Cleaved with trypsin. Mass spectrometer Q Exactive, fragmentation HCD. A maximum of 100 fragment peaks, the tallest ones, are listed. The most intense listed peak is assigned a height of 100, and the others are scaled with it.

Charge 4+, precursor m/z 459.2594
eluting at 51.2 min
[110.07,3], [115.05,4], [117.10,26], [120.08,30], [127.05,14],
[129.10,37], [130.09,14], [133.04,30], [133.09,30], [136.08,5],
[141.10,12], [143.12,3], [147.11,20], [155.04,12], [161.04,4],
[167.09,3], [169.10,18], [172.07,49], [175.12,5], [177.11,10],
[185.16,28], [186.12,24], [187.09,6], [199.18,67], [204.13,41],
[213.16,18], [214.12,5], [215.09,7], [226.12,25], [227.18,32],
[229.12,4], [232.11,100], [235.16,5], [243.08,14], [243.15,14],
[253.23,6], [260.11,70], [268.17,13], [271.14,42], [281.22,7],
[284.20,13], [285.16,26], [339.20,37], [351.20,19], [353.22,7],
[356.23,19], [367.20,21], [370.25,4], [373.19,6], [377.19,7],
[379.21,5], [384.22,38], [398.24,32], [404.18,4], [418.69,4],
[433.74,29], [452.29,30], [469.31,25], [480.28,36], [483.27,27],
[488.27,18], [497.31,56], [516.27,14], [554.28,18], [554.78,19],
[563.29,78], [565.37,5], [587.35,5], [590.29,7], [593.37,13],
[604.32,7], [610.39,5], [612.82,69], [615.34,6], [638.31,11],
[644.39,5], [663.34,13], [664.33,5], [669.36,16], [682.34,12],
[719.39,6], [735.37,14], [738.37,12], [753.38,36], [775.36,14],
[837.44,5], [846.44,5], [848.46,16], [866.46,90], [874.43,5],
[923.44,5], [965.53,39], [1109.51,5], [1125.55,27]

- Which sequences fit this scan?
  LLGNVLVC(+57.02)VLAH(+57.02)HFGK
Assignment confidence: 0.85
Also possible: LLGNVLVC(+57.02)VLAHH(+57.02)FGK 0.05
Localization is not certain.

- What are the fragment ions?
  m/z 232.11: internal-VC(+57.02)-CO
m/z 866.46: y7
m/z 563.29: y9++
m/z 260.11: internal-VC(+57.02)
m/z 612.82: y10++
m/z 199.18: a2
m/z 497.31: b5
m/z 172.07: internal-GN
m/z 271.14: internal-GNV
m/z 204.13: y2
m/z 965.53: y8
m/z 384.22: internal-LGNV
m/z 129.10: y1-H2O
m/z 480.28: b5-NH3
m/z 753.38: y6
m/z 398.24: b4
m/z 227.18: b2
m/z 133.04: imm C(cam)
m/z 120.08: imm F
m/z 433.74: y7++
m/z 185.16: internal-VL-CO
m/z 483.27: y8++
m/z 285.16: internal-LGN
m/z 469.31: a5
m/z 186.12: y2-H2O
m/z 147.11: y1
m/z 351.20: y3
m/z 554.78: y9-NH3++
m/z 213.16: internal-VL
m/z 488.27: y4
m/z 669.36: y11++
m/z 516.27: internal-LAH(+57.02)H
m/z 130.09: y1-NH3
m/z 593.37: b6-NH3
m/z 284.20: b3
m/z 682.34: y5
m/z 377.19: y6++
m/z 373.19: internal-LVC(+57.02)
m/z 610.39: b6
m/z 379.21: internal-LAH(+57.02)
m/z 214.12: internal-NV
m/z 370.25: a4
m/z 110.07: imm H

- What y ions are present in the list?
  y1, y2, y3, y4, y5, y6, y7, y8, y9, y10 and y11.

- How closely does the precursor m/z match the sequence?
  The calculated m/z equals 459.2594; accordingly, the error equals +0.1 ppm.

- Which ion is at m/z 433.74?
  m/z 433.74 is labelled y7++, which refers to the last 7 residues (LAHHFGK), charge 2+.